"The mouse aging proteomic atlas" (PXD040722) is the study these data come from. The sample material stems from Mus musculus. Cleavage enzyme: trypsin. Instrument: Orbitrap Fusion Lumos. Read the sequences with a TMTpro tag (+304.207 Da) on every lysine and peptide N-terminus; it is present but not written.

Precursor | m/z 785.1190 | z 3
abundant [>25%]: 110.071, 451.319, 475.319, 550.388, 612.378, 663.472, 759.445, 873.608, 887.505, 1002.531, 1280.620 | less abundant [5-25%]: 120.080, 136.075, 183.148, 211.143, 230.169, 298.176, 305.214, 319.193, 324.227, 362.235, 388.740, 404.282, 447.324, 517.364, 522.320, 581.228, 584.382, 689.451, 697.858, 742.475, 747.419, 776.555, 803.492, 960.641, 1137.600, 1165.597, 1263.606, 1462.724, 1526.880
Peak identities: 110.071 (imm(H)); 120.080 (imm(F)); 136.075 (imm(Y)); 183.148 (int(PL-CO)); 211.143 (int(PL)); 298.176 (int(ISP)); 305.214 (whole tag); 324.227 (int(PLL)); 362.235 (b(1)+); 447.324 (a(2)+); 451.319 (y(1)+); 475.319 (b(2)+); 550.388 (y(2)+); 584.382 (a(3)+); 612.378 (b(3)+); 663.472 (y(3)+); 759.445 (b(4)+); 776.555 (y(4)+); 873.608 (y(5)+); 887.505 (b(5)+); 960.641 (y(6)+); 1002.531 (b(6)+); 1137.600 (a(7)+); 1165.597 (b(7)+); 1263.606 (b(8)-NH3+); 1280.620 (b(8)+); 1462.724 (b(10)-H2O+)
Call: GIHFQDYDISPLLVK, probability 0.99
Explained intensity: 85%
Species: Mus musculus
Measured neutral mass: 2352.335 Da
Order not fixed by the main ion series: none